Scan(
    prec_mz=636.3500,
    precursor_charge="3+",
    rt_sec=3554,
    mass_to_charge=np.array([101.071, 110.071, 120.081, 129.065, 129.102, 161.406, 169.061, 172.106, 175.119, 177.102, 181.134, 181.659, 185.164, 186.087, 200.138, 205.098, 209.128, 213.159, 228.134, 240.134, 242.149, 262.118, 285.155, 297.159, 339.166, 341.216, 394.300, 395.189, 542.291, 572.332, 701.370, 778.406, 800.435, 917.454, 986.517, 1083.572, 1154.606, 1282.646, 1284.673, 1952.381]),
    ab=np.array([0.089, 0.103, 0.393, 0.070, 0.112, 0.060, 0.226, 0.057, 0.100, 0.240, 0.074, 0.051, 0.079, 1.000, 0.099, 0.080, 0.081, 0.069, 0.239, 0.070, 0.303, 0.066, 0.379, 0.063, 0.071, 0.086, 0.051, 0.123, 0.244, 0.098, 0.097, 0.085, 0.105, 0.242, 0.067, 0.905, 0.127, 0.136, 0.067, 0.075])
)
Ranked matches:
1) GQVLQVQAPWVEHFIR (0.99)
Error: +3.6 ppm | Backbone bonds with an ion: 9 of 15 | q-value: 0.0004 | Species: Homo sapiens | Measured neutral mass: 1906.028 Da | Order not fixed by the main ion series: G1-Q2, L4-Q7, H13-I15
Peak assignments: immonium Q = 101.071; immonium H = 110.071; immonium F = 120.081; b_2-NH3 = 169.061; y_1 = 175.119; int(VL-CO) = 185.164; b_2 = 186.087; int(QV-CO) = 200.138; int(VL) = 213.159; int(QV) = 228.134; int(LQ) = 242.149; b_3 = 285.155; int(QVL) = 341.216; y_8 2+ = 542.291; y_4 = 572.332; y_5 = 701.370; y_6 = 800.435; y_7 = 986.517; y_8 = 1083.572; y_9 = 1154.606

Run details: Derived from Homo sapiens. Sample conditions: run type: fraction series; material: kidney cortex biopsy, pooled; fraction: gel slice 16. Enzyme used for proteolysis: trypsin. Recorded on Q Exactive HF.